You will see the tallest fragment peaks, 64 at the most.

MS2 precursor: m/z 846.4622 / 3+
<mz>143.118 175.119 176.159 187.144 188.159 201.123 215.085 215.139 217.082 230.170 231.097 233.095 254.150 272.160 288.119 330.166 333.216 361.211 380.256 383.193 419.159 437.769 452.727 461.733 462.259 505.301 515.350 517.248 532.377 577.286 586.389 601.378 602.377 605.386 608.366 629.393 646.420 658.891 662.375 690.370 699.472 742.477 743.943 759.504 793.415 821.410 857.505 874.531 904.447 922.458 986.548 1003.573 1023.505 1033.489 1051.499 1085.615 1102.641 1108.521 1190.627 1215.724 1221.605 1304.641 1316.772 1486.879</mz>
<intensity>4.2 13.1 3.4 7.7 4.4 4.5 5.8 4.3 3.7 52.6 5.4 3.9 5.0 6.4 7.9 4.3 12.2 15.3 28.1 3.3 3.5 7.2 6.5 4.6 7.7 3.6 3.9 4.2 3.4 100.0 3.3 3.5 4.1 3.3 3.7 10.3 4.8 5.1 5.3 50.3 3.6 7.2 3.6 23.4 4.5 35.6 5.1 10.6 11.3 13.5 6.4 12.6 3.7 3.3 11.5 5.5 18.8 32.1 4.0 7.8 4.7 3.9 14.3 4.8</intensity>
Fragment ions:
| m/z | ion |
|---|---|
| 175.119 | y1 |
| 532.377 | y2 |
| 646.420 | y3 |
| 759.504 | y4 |
| 380.256 | y4^2+ |
| 874.531 | y5 |
| 437.769 | y5^2+ |
| 1003.573 | y6 |
| 1102.641 | y7 |
| 1215.724 | y8 |
| 608.366 | y8^2+ |
| 1316.772 | y9 |
| 658.891 | y9^2+ |
| 1486.879 | y11 |
| 743.943 | y11^2+ |
| 361.211 | b1 |
| 462.259 | b2 |
| 577.286 | b3 |
| 690.370 | b4 |
| 821.410 | b5 |
| 922.458 | b6 |
| 1051.499 | b7 |
| 1108.521 | b8 |
| 1221.605 | b9 |
| 515.350 | y2-17 |
| 629.393 | y3-17 |
| 742.477 | y4-17 |
| 857.505 | y5-17 |
| 986.548 | y6-17 |
| 1085.615 | y7-17 |
| 904.447 | b6-18 |
| 1033.489 | b7-18 |
| 1304.641 | b10-18 |
| 333.216 | a1 |
| 662.375 | a4 |
| 793.415 | a5 |
| 1023.505 | a7 |
| 187.144 | IT-28 internal |
| 215.085 | MT-18 internal |
| 215.139 | IT internal |
| 217.082 | TD internal |
| 231.097 | TE internal |
| 233.095 | MT internal |
| 254.150 | GIT-18 internal |
| 272.160 | GIT internal |
| 288.119 | TEG internal |
| 330.166 | TDI internal |
| 419.159 | MTEG internal |
| 230.170 | whole tag |
Best match: [+229.1629]-MTDIMTEGITIVEDINK[+229.1629]R
Confidence in the match: 99%
Monoisotopic mass: 2536.3646 Da
Precursor error: +0.1 ppm
Matched intensity: 91%
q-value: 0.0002
Source protein: Syntaxin-binding protein 1 (Stxbp1, P61765)
Taxon: Rattus norvegicus
Precursor neutral mass: 2536.365 Da

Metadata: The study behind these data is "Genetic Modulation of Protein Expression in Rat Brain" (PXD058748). The biological source of the sample is Rattus norvegicus. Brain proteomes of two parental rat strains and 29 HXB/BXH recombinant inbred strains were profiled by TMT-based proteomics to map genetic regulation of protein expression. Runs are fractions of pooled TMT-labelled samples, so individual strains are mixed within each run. Digestion was done with trypsin. Fragment spectra were generated by HCD and measured on Orbitrap Fusion.